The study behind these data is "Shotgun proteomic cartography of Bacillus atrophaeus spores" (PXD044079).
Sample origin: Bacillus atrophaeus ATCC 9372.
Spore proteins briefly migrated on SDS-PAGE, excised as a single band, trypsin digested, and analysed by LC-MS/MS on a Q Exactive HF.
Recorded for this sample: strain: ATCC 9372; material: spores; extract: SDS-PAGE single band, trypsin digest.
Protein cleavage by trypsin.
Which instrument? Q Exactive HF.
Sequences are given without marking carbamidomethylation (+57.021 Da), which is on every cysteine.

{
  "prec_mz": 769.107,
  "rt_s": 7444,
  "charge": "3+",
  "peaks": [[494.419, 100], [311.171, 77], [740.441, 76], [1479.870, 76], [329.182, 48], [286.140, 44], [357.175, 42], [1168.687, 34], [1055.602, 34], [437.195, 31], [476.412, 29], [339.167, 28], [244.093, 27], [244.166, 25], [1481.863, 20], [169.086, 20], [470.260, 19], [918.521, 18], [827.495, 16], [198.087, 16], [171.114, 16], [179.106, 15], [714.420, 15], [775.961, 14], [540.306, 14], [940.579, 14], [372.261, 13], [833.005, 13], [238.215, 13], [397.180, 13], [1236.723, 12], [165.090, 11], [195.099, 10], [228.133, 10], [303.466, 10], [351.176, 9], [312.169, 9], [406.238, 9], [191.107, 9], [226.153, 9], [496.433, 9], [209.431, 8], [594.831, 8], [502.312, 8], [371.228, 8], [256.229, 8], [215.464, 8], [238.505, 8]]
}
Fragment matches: y2 +PK at 244.166, y3 +K at 372.261, y6 +NVE at 714.420, y7 +L at 827.495, y8 +L at 940.579, y9 +D at 1055.602, y10 +L at 1168.687, y13 +PTL at 1479.870, y13++ at 740.441, y14++ +A at 775.961, y17++ +GDL at 918.521, b3 +EGG at 244.093, b4 +I at 357.175, b5 +L at 470.260, y2-H2O at 226.153, b4-H2O at 339.167, a4 at 329.182, int. LN at 228.133, int. LGD at 286.140
Proposed sequence: EGGILGDLAPTLLDLLNVEKPK
Confidence: 99%
Chemical formula: C104H177N25O33
Backbone bonds with an ion: 12 of 21
Protein's organism: Bacillus atrophaeus
Precursor neutral mass: 2304.299 Da
Order not shown by the fragments: E1-G3, G6-L8, P10-L12, N17-E19, P21-K22